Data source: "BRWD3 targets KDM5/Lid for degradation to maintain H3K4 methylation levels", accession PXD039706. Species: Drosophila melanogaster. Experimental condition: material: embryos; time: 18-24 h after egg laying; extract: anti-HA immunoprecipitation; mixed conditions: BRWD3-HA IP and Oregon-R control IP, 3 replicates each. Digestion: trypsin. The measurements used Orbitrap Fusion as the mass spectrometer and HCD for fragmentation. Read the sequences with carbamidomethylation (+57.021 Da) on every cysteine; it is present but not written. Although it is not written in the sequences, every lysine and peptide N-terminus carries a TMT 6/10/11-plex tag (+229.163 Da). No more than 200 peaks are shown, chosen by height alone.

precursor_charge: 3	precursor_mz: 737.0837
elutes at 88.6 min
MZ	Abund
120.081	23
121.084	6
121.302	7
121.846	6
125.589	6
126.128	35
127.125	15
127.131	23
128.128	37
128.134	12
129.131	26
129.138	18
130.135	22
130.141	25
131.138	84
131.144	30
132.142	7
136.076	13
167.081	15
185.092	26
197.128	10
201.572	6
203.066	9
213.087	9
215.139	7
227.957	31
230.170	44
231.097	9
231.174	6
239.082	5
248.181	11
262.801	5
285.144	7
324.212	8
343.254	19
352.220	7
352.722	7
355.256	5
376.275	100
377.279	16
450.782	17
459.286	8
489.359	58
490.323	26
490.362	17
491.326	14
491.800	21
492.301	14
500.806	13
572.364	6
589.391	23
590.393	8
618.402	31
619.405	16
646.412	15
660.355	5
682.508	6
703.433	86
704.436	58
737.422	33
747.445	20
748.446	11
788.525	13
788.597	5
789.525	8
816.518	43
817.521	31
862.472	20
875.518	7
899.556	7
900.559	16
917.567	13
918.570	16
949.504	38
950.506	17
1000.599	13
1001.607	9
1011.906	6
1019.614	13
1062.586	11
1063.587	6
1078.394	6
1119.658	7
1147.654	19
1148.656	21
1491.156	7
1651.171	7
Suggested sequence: IFVGGLTTEISDEEIK 99%
Formula: C94[13C]8H167N19[15N]2O32 | Calculated mass: 2208.2295 Da | Precursor error: -0.1 ppm | Explained intensity: 77% | Backbone bonds with an ion: 14 of 15 | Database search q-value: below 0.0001 | From protein: RNA-binding protein squid (sqd, Q08473) | Taxon: Drosophila melanogaster | Order not fixed by the main ion series: T8-E9
Peak assignments: y1 (376.28), y2 (489.36), y3 (618.40), y4 (747.45), y5 (862.47), y6 (949.50), y7 (1062.59), b1 (343.25), b2 (490.32), b3 (589.39), b4 (646.41), b5 (703.43), b6 (816.52), b7 (917.57), b9 (1147.65), b7-H2O (899.56), b8-H2O (1000.60), a6 (788.53), a9 (1119.66), int LT-H2O (197.13), int SD (203.07), int TE-H2O (213.09), int LT (215.14), int TE (231.10), F immonium (120.08), tag ion (230.17), reporter (126.13), reporter (127.13), reporter (127.13), reporter (128.13), reporter (128.13), reporter (129.13), reporter (129.14), reporter (130.14), reporter (130.14), reporter (131.14), reporter (131.14), F immonium isotope (121.08), reporter isotope (132.14), tag ion isotope (231.17), y1 isotope (377.28), y2 isotope (490.36), b2 isotope (491.33), b3 isotope (590.39), y3 isotope (619.41), b5 isotope (704.44), y4 isotope (748.45), a6 isotope (789.53), b6 isotope (817.52), y6 isotope (950.51), b8-H2O isotope (1001.61), y7 isotope (1063.59), b9 isotope (1148.66)